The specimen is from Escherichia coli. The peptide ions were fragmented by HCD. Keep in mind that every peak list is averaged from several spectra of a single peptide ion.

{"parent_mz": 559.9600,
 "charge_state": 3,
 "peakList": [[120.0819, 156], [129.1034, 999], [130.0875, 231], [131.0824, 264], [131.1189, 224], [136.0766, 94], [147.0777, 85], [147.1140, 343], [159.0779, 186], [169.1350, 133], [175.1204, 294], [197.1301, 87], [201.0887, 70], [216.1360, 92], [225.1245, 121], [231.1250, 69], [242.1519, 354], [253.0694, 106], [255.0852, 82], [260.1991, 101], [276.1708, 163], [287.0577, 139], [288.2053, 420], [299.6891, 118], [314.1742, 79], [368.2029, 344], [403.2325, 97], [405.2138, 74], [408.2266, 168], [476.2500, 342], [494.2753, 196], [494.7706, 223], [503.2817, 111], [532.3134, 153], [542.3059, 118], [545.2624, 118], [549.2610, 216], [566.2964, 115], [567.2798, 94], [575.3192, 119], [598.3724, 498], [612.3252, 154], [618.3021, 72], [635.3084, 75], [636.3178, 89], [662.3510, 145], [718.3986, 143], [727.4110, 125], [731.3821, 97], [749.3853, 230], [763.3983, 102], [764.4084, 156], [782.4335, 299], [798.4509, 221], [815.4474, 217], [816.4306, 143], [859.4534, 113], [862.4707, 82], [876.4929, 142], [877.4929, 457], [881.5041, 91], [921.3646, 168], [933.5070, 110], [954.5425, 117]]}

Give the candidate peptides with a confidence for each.
SAEESKIALSSVAETR, probability 99%

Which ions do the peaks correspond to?
476.25: y4, 175.12: y1, 131.08: a2, 749.39: y7, 159.08: b2, 276.17: y2, 662.35: y6, 575.32: y5, 933.51: y9, 862.47: y8, 405.21: y3

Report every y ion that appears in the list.
y1, y2, y3, y4, y5, y6, y7, y8 and y9.

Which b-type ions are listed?
b2.